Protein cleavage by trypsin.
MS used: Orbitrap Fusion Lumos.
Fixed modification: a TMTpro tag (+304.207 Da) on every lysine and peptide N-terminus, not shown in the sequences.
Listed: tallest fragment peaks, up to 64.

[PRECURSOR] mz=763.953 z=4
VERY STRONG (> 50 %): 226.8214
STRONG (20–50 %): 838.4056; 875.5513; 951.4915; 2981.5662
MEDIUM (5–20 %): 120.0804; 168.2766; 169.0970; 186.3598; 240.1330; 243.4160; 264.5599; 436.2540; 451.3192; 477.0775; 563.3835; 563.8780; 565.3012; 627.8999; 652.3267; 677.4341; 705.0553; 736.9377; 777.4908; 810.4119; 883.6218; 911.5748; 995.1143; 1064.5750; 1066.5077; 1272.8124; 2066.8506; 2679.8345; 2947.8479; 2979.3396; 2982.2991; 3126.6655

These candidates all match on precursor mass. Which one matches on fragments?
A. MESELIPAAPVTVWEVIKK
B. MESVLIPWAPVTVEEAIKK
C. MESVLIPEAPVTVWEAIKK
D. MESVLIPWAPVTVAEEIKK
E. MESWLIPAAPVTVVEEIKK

Candidate E. Tally of matched b and y ions: 5 for A, 5 for B, 5 for C, 7 for D and 13 for E.

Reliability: 99%
Explained peaks: 169.0970 internal PA; 240.1330 internal PAA; 436.2540 b1; 451.3192 y1; 565.3012 b2; 627.8999 y5 2+; 652.3267 b3; 677.4341 y6 2+; 777.4908 y8 2+; 810.4119 a4; 838.4056 b4; 875.5513 y10 2+; 883.6218 y2; 951.4915 b5; 995.1143 y13 2+; 1064.5750 b6